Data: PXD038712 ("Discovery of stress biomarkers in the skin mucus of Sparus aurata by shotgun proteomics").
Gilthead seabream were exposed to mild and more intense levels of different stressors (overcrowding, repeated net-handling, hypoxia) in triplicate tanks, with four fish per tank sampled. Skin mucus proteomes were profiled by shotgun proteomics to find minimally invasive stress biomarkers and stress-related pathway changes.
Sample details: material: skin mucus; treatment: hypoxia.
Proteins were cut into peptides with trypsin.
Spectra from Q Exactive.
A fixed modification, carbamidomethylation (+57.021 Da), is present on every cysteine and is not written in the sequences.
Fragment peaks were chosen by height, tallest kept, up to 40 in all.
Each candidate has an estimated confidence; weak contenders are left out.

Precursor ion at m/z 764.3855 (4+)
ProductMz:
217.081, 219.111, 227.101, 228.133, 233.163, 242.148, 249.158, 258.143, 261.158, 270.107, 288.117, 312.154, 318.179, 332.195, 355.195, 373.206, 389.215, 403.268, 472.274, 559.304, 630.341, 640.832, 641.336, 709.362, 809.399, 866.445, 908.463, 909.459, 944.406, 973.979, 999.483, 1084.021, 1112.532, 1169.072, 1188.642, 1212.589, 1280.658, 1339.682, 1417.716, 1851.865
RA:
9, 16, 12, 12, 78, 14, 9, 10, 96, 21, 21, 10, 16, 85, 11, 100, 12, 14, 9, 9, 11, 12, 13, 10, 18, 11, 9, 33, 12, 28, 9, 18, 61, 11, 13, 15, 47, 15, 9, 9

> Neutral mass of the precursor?
3053.513 Da, i.e. (m/z − 1.00728) × 4.

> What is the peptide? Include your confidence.
IFAVAESLGGYESLAEHPAIMTHASVPEK [confident, 99%]

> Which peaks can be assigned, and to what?
ES internal 217.081; FA internal 219.111; PE internal 227.101; LGG internal 228.133; a2 233.163; AVA internal 242.148; y2-18 258.143; b2 261.158; AES-18 internal 270.107; AES internal 288.117; FAV internal 318.179; b3 332.195; y3-18 355.195; y3 373.206; FAVA internal 389.215; y4 472.274; y5 559.304; y6 630.341; y12(2+) 640.832; y12(2+) 13C 641.336; y13(2+) 709.362; y15(2+) 809.399; y17(2+) 909.459; y18(2+) 973.979; y9 999.483; y20(2+) 1084.021; y21(2+) 1112.532; y22(2+) 1169.072; y23(2+) 1212.589; y12 1280.658; y13 1417.716

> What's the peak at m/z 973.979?
m/z 973.979 is assigned as y18(2+), that is, the last 18 residues (ESLAEHPAIMTHASVPEK), charge 2+.

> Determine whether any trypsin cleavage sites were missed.
The peptide contains none.

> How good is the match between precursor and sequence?
Theoretical m/z 764.3865; mass error -1.3 ppm.